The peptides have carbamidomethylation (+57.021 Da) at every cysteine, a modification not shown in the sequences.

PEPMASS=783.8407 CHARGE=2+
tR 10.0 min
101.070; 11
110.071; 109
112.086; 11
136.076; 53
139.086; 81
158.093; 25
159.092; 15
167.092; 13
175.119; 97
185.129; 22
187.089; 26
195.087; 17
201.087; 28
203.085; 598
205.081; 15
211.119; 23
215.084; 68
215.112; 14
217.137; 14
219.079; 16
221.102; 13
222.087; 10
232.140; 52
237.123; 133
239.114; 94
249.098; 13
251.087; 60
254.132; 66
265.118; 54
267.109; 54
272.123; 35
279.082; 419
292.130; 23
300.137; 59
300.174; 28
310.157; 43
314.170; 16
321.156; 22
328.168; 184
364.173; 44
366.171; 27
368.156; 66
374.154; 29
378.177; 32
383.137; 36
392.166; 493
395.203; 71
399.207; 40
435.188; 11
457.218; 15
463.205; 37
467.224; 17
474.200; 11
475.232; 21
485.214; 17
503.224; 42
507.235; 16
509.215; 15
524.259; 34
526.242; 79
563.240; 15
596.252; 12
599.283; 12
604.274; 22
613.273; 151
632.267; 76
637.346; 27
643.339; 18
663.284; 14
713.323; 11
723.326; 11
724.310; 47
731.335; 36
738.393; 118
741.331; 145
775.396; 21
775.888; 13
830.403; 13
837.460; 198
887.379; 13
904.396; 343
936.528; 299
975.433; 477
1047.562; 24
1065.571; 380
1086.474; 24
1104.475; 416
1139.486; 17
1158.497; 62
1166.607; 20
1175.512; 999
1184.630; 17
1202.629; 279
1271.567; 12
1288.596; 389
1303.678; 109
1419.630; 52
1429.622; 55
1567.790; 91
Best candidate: M[Oxidation]MIAEAYQSMYGR
Certainty: medium
Other possibilities: MM[Oxidation]IAEAYQSMYGR (very low)
Measured neutral mass: 1565.667 Da
Peak labels, assuming the first: 1175.512 (y10), 392.166 (b3), 975.433 (y8), 279.082 (b2), 1104.475 (y9), 1288.596 (y11), 904.396 (y7), 328.168 (b3-64), 613.273 (y5), 741.331 (y6), 175.119 (y1), 526.242 (y4), 395.203 (y3), 215.084 (b2-64), 251.087 (a2), 136.076 (imm(Y)), 232.140 (y2), 1419.630 (y12), 724.310 (y6-17), 364.173 (a3), 399.207 (b4-64), 463.205 (b4), 272.123 (AEA internal), 378.177 (y3-17), 374.154 (b3-18), 201.087 (AE internal), 158.093 (y1-17), 1086.474 (y9-18), 292.130 (YQ internal), 185.129 (IA internal), 314.170 (IAE internal), 219.079 (SM internal), 509.215 (y4-17), 663.284 (b6), 215.112 (y2-17), 1271.567 (y11-17), 596.252 (y5-17), 599.283 (b6-64), 101.070 (imm(Q)), 435.188 (AEAY internal), 112.086 (imm(R-17)), 723.326 (y6-18)
Likely co-fragmented peptide: TYTHEVVTLWYR, charge 2, m/z 784.40; its peaks: 265.118 (b2), 503.224 (b4), 524.259 (y3), 632.267 (b5), 637.346 (y4), 731.335 (b6), 738.393 (y5), 830.403 (b7), 837.460 (y6), 936.528 (y7), 1065.571 (y8), 1202.629 (y9), 1303.678 (y10)

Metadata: Conditions of this sample: material: cells. The enzyme used for digestion was trypsin. Spectra were acquired on Orbitrap Fusion Lumos.